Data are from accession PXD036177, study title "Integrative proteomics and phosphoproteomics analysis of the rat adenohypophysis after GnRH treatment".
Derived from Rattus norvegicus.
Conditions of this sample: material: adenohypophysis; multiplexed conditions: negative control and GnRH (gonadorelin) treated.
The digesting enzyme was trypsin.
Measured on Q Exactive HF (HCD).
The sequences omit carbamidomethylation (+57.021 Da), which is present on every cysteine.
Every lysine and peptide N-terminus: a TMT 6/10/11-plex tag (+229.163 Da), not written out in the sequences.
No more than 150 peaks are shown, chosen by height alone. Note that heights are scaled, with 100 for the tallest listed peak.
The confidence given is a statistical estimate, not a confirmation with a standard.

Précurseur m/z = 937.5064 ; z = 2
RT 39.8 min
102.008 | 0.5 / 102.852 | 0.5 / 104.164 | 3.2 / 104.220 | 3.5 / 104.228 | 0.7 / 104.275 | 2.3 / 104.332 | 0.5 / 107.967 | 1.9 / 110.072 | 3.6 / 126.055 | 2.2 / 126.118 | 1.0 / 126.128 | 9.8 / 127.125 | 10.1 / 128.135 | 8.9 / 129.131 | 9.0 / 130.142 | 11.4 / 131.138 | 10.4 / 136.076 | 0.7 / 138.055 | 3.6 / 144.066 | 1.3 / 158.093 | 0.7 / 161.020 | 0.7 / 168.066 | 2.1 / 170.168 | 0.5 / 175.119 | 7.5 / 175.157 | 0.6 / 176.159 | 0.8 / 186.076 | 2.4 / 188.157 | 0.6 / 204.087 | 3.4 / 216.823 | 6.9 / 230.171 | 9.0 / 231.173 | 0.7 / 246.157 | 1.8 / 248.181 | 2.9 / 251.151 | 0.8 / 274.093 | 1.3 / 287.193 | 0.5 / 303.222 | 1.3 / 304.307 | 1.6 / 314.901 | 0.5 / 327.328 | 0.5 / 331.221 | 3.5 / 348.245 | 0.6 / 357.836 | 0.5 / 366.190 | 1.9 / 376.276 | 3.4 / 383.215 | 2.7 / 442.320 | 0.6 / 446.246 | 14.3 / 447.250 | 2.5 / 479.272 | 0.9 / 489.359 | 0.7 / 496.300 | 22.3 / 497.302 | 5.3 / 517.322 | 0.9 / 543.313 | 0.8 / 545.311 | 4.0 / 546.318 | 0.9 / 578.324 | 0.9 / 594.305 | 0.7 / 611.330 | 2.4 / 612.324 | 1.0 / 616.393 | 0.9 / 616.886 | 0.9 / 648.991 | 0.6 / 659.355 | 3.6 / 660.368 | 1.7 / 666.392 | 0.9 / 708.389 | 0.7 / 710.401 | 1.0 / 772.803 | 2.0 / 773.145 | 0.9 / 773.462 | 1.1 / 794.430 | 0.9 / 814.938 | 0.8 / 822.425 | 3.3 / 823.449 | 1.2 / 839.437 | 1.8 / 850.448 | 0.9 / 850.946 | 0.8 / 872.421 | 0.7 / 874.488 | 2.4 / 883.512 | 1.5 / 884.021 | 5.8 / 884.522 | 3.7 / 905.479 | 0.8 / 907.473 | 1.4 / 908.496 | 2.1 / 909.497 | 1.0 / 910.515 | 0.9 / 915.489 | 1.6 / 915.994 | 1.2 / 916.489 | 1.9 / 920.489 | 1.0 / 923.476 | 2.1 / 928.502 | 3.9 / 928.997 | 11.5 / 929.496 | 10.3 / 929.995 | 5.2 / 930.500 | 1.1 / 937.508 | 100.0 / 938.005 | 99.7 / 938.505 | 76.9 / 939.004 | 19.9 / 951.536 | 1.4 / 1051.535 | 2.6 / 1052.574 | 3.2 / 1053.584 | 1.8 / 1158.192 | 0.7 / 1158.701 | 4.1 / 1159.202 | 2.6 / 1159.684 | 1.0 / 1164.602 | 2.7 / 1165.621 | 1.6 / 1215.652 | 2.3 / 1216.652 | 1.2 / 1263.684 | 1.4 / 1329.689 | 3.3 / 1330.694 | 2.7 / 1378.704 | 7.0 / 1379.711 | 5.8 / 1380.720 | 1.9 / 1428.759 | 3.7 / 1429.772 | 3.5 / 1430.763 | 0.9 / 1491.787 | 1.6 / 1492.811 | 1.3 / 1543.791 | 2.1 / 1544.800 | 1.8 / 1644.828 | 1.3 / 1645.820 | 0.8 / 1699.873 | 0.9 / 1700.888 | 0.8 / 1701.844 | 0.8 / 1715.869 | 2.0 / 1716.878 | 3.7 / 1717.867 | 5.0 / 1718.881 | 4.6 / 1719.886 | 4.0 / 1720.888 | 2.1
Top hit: TDVNYTQLVDLHAR (firm, 99%)
Modifications: only the fixed ones; Chemical formula: C79[13C]4H133N22[15N]O26; Precursor mass error: +4.6 ppm; Explained intensity: 81%; Cleavages seen: 13 of 13; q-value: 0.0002; Protein's organism: Rattus norvegicus; Order not fixed by the main ion series: none
Peaks accounted for: 110.072 H immonium; 126.118 reporter ion; 126.128 reporter ion; 127.125 reporter ion; 128.135 reporter ion; 129.131 reporter ion; 130.142 reporter ion; 131.138 reporter ion; 136.076 Y immonium; 158.093 y1-NH3; 175.119 y1; 230.171 cleaved tag; 231.173 cleaved tag M+1; 246.157 y2; 251.151 LH internal; 303.222 a1; 331.221 b1; 366.190 y3-NH3; 383.215 y3; 446.246 b2; 447.250 b2 M+1; 479.272 y4-NH3; 496.300 y4; 497.302 y4 M+1; 517.322 a3; 545.311 b3; 546.318 b3 M+1; 594.305 y5-NH3; 611.330 y5; 659.355 b4; 710.401 y6; 794.430 a5; 814.938 b12²⁺; 822.425 b5; 850.448 b13²⁺; 850.946 b13²⁺ M+1; 923.476 b6; 928.502 p-H2O²⁺; 928.997 p-NH3²⁺; 929.496 p-NH3²⁺ M+1; 929.995 p-NH3²⁺ M+2; 930.500 p-NH3²⁺ M+3; 937.508 p²⁺; 938.005 p²⁺ M+1; 938.505 p²⁺ M+2; 939.004 p²⁺ M+3; 951.536 y8; 1051.535 b7; 1052.574 y9; 1053.584 y9 M+1; 1164.602 b8; 1215.652 y10; 1216.652 y10 M+1; 1263.684 b9; 1329.689 y11; 1330.694 y11 M+1; 1378.704 b10; 1379.711 b10 M+1; 1380.720 b10 M+2; 1428.759 y12; 1429.772 y12 M+1; 1491.787 b11; 1543.791 y13; 1544.800 y13 M+1; 1699.873 b13; 1700.888 b13 M+1